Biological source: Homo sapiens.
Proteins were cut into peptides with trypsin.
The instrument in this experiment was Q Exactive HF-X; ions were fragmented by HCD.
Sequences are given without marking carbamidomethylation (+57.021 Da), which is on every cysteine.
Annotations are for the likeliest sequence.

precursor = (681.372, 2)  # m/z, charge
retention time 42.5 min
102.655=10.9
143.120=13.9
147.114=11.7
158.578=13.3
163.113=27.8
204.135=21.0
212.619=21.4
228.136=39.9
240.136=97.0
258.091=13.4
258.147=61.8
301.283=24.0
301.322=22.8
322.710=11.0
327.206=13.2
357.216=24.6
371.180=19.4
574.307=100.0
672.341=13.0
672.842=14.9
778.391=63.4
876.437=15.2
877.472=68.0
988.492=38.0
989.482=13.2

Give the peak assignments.
y(1) +K 147.114
y(2) +G 204.135
y(5) +PCL 574.307
y(7) +GF 778.391
y(8) +V 877.472
b(3) +ASV 258.147
b(4) +V 357.216
y(9)-NH3 988.492
b(3)-H2O 240.136
int. VQ 228.136
int. PC 258.091
int. VVQ 327.206
int. PCL 371.180
y(9)-NH3 M+1 989.482

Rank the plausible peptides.
ASVVQVGFPCLGK [0.99]

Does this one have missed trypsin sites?
No.

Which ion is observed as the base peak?
At m/z 574.307: y(5), corresponding to the last 5 residues (PCLGK), charge 1+.

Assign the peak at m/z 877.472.
m/z 877.472 is labelled y(8), which refers to the last 8 residues (VGFPCLGK), charge 1+.

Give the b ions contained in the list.
b3 and b4.